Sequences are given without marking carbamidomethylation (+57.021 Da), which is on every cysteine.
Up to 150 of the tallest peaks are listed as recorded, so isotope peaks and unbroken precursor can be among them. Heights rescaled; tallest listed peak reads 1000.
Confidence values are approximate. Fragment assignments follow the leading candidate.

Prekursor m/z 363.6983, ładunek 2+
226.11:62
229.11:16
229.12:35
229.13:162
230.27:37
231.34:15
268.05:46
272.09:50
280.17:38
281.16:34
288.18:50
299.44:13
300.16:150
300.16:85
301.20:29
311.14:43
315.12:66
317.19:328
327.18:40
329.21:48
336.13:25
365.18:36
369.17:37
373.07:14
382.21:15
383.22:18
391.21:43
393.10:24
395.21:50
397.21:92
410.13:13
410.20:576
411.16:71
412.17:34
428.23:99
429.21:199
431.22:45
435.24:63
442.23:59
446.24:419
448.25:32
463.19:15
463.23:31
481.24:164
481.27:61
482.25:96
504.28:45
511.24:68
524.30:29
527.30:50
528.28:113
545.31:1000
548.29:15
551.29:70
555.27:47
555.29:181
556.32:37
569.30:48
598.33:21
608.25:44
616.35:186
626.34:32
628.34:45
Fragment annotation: no assignments
Sequence: none found
Observed mass: 725.382 Da

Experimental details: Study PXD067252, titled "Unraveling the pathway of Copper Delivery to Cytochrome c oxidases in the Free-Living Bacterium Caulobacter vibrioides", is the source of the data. Sample source (organism): Caulobacter vibrioides NA1000. The enzyme used for digestion was trypsin. MS used: timsTOF Pro.